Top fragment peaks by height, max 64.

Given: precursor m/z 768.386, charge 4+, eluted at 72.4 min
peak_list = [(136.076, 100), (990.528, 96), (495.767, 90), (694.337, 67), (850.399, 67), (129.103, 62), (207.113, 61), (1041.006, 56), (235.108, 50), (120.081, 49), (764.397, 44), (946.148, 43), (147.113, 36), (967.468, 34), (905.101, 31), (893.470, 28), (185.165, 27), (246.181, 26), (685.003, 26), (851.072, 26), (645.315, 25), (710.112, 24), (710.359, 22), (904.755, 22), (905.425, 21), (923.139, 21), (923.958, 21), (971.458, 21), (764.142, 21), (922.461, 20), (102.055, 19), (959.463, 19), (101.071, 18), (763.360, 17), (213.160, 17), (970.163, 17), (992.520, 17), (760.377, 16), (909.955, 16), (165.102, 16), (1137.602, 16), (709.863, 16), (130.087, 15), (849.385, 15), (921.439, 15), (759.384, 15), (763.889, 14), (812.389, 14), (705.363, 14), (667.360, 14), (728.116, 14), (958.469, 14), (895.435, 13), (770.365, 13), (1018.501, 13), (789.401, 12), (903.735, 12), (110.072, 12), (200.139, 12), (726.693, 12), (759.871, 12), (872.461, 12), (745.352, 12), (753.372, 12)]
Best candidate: YAAGVKDMLDRHFKGEDFPEQNYIVK
Conf.: 90%
Not ruled out: none close
Modified residues: none; Molecular formula: C139H208N36O41S; Monoisotopic mass: 3069.5018 Da; Bond coverage: 12 of 25; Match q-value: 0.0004; Precursor neutral mass: 3069.515 Da
Interpreted peaks: 101.07: immonium Q, 102.06: immonium E, 110.07: immonium H, 120.08: immonium F, 129.10: y1-H2O, 130.09: y1-NH3, 136.08: immonium Y, 147.11: y1, 185.17: internal IV-CO, 207.11: a2, 213.16: internal IV, 235.11: b2, 246.18: y2, 495.77: y8^2+, 645.32: b17^3+, 694.34: b18^3+, 705.36: b7, 709.86: y24^4+, 710.11: y24^4+ isotope, 710.36: y24^4+ 2nd isotope, 726.69: b19^3+, 745.35: internal PEQNYI, 763.89: precursor-H2O^4+, 764.14: precursor-H2O^4+ isotope, 764.40: precursor-H2O^4+ 2nd isotope, 789.40: y19^3+, 812.39: b21^3+, 850.40: b22^3+, 893.47: y7, 904.76: b23^3+, 909.96: b16^2+, 922.46: y23^3+, 946.15: y24^3+, 958.47: b17-H2O^2+, 967.47: b17^2+, 990.53: y8, 1041.01: b18^2+, 1137.60: y9

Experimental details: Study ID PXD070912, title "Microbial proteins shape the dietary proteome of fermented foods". Sample details: material: tempeh; extract: SDS lysate, S-Trap tryptic peptides. The sample was digested using trypsin. Precursors were fragmented using HCD; instrument: Orbitrap Exploris 480.